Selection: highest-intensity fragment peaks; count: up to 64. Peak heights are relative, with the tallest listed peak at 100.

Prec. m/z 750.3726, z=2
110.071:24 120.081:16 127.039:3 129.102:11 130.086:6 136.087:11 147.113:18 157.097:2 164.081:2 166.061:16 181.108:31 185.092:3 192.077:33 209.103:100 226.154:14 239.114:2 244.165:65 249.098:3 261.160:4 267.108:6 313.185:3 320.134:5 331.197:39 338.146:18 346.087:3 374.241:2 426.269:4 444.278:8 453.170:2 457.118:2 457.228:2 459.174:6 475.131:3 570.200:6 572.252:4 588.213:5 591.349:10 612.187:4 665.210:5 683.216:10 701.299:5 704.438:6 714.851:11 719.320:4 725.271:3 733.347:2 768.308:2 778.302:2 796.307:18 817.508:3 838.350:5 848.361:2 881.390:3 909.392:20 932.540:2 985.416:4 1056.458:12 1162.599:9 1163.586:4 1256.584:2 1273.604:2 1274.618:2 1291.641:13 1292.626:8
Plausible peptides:
  AHEDDDLLFLSPK (confidence 0.99)
Modified residues: none | Molecular formula: C67H102N16O23 | Error: +0.2 ppm | Intensity explained: 80% | From protein: N-acetylglucosaminylphosphatidylinositol deacetylase (AFUA_8G00630, Q4WB08) | Residues: 25-37
Fragment matches: imm(H) (110.07); imm(F) (120.08); y(1)-18 (129.10); y(1)-17 (130.09); y(1) (147.11); internal-SP-28 (157.10); a(2) (181.11); internal-SP (185.09); b(2) (209.10); y(2)-18 (226.15); internal-HE-28 (239.11); y(2) (244.17); internal-HE-18 (249.10); internal-LF (261.16); internal-HE (267.11); y(3)-18 (313.19); b(3)-18 (320.13); y(3) (331.20); b(3) (338.15); internal-DDD (346.09); internal-LLF (374.24); y(4)-18 (426.27); y(4) (444.28); b(4) (453.17); internal-DDLL (457.23); internal-DDDL (459.17); internal-EDDD (475.13); y(5) (591.35); b(6)-18 (665.21); b(6) (683.22); y(6) (704.44); y(12)^2 (714.85); b(7)-18 (778.30); b(7) (796.31); y(7) (817.51); b(8) (909.39); y(8) (932.54); b(9) (1056.46); y(10) (1162.60); b(11) (1256.58); y(11)-17 (1274.62); y(11) (1291.64)

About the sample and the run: The digest was prepared with trypsin. The experiment used Q Exactive as its mass spectrometer.